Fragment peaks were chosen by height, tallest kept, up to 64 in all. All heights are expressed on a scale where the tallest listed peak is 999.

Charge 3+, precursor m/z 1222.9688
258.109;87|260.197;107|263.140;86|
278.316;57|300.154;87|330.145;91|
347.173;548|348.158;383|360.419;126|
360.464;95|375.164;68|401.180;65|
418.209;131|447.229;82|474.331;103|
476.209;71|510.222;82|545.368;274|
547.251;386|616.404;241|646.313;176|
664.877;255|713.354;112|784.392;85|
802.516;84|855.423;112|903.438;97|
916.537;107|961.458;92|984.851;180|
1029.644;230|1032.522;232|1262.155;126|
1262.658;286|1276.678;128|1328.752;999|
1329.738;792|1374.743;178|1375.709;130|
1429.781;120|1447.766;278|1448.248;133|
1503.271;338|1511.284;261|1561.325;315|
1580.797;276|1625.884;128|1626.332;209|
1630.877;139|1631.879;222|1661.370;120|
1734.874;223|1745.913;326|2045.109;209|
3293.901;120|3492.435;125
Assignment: AQFAEVQEQLNQVHSLVDSNTPSDLNK[Carboxymethyl]AATILK, 75%
Explained peaks:
258.109 → QE internal
260.197 → y2
300.154 → AEV internal
330.145 → b3-17
347.173 → b3
348.158 → FAE internal
401.180 → b4-17
418.209 → b4
447.229 → FAEV internal
474.331 → y4
545.368 → y5
547.251 → b5
616.404 → y6
646.313 → b6
664.877 → y12^2
713.354 → PSDLNK[Carboxymethyl] internal
802.516 → y7
855.423 → b15^2
903.438 → b8
916.537 → y8
1029.644 → y9
1262.155 → y23^2
1262.658 → y23^2 13C
1328.752 → y12
1429.781 → y13
1511.284 → y27^2
1630.877 → y15
1631.879 → y15 13C
1745.913 → y16
2045.109 → y19

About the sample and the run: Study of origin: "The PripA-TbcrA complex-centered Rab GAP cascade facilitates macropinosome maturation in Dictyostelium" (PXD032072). The material is from Dictyostelium discoideum. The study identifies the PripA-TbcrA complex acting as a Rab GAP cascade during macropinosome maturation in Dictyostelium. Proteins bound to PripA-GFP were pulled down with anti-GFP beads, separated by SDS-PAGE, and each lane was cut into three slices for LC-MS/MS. Proteins were proteolysed with trypsin. The instrument was Q Exactive, and the fragmentation method was HCD.